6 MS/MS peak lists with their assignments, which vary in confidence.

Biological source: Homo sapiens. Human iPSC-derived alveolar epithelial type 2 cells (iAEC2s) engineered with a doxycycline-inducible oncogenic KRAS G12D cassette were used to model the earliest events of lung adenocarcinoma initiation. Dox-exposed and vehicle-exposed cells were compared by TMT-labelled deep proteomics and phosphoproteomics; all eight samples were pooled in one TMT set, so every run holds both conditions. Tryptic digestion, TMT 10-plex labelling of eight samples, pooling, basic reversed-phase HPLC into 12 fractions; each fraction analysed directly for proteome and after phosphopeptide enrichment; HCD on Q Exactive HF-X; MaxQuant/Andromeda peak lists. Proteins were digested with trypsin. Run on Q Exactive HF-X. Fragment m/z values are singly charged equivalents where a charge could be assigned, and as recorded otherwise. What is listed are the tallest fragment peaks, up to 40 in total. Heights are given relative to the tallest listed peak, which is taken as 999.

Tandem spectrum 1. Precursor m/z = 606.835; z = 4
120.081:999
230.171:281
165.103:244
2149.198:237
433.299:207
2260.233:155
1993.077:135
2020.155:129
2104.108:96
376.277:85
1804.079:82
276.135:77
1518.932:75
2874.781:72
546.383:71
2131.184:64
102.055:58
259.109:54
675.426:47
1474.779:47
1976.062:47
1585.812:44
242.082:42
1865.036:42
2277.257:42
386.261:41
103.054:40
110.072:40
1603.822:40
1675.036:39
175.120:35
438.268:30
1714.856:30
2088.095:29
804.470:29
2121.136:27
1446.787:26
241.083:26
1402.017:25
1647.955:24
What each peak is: 376.277 = y1; 433.299 = y2; 546.383 = y3; 675.426 = y4; 804.470 = y5; 1518.932 = y9; 1675.036 = y10; 1804.079 = y11; 2020.155 = y13; 2149.198 = y14; 2277.257 = y15; 276.135 = b2; 2131.184 = y14-H2O; 2260.233 = y15-NH3; 259.109 = b2-NH3; 102.055 = immonium E; 120.081 = immonium F; 230.171 = whole tag
Match: FQESEERPK[TMT6plex]LFEELGK[TMT6plex]
Reliability: 99%
Also possible: nothing close

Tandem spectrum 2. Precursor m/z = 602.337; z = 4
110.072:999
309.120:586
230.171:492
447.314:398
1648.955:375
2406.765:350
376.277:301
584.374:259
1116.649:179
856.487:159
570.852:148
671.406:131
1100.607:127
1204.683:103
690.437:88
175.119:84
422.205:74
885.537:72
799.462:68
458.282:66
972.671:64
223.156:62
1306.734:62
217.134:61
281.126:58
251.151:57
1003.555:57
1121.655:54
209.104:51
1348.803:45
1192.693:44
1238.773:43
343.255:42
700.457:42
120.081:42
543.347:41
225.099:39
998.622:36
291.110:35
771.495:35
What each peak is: 376.277 = y1; 447.314 = y2; 584.374 = y3; 671.406 = y4; 799.462 = y6; 856.487 = y7; 1003.555 = y8; 1100.607 = y9; 1121.655 = b8; 1192.693 = b9; 1306.734 = b10; 209.104 = HA internal; 223.156 = HL-CO internal; 225.099 = SH internal; 251.151 = HL internal; 110.072 = immonium H; 120.081 = immonium F; 230.171 = whole tag
Match: [TMT6plex]-AHLGTALK[Succinyl]ANPFGGASHAK[TMT6plex]
Reliability: 80%
Also possible: nothing close

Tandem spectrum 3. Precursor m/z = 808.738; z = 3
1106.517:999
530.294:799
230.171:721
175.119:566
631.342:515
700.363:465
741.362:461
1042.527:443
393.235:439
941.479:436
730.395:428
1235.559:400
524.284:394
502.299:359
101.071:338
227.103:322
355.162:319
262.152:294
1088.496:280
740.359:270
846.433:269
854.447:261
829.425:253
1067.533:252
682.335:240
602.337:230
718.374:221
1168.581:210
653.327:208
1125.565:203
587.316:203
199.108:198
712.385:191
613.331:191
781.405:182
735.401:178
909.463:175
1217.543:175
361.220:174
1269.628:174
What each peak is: 175.119 = y1; 682.335 = y5; 781.405 = y6; 909.463 = y7; 1067.533 = y9; 1168.581 = y10; 1269.628 = y11; 602.337 = b3; 730.395 = b4; 712.385 = b4-H2O; 355.162 = QPE internal; 101.071 = immonium Q; 230.171 = whole tag
Match: EDK[TMT6plex]QPEQATTSAQVAC[Carbamidomethyl]LYR
Reliability: 99%
Also possible: nothing close

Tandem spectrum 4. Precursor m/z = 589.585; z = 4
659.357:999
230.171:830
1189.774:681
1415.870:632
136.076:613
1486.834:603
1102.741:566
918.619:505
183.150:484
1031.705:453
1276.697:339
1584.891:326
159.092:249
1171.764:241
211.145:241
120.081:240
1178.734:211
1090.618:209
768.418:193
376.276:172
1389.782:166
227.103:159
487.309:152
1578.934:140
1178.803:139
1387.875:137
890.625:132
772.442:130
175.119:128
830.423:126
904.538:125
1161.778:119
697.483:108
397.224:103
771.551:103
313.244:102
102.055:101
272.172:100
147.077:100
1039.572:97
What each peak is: 175.119 = y1; 272.172 = y2; 904.538 = y7; 1090.618 = y8; 1276.697 = y9; 1389.782 = y10; 1486.834 = y11; 487.309 = b2; 659.357 = b4; 772.442 = b5; 397.224 = PLW internal; 102.055 = immonium E; 136.076 = immonium Y; 159.092 = immonium W; 230.171 = whole tag
Match: [TMT6plex]-KEGDLPPLWWYIVTRPR
Reliability: 75%
Also possible: K[TMT6plex]EGDLPPLWWYIVTRPR 20%
Too few site-determining ions to place the modification firmly.

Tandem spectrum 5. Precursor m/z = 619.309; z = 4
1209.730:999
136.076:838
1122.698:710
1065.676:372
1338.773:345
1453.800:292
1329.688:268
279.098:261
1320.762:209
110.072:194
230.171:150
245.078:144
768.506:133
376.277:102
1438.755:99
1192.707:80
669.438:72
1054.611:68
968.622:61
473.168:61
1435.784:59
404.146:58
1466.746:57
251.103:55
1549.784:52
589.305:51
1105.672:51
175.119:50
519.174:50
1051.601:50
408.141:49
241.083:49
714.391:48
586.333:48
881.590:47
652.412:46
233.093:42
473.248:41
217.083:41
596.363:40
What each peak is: 175.119 = y1; 589.305 = b3; 1329.688 = b10; 1466.746 = b11; 473.248 = y4-CH4SO; 586.333 = y5-CH4SO; 714.391 = y6-CH4SO; 1549.784 = b12-H2O; 1438.755 = a11; 110.072 = immonium H; 230.171 = whole tag
Match: [TMT6plex]-TEELN[Deamidated]REVAGHTEQLQM[Oxidation]SR
Reliability: 30%
Also possible: nothing close

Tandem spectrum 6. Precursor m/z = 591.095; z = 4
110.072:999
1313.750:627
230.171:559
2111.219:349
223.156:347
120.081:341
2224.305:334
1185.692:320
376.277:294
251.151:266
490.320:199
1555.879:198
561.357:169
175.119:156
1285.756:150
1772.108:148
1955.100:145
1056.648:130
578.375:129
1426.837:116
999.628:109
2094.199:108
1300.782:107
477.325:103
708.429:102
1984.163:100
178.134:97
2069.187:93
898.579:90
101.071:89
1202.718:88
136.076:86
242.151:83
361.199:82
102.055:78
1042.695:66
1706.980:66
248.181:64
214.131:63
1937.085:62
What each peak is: 175.119 = y1; 1042.695 = y7; 1300.782 = y9; 2111.219 = y16; 2224.305 = y17; 251.151 = b2; 214.131 = y2-H2O; 2094.199 = y16-NH3; 361.199 = b3-H2O; 223.156 = a2; 101.071 = immonium Q; 102.055 = immonium E; 110.072 = immonium H; 230.171 = whole tag
Match: HLQLAIRNDEELNK[TMT6plex]LLGR
Reliability: 85%
Also possible: nothing close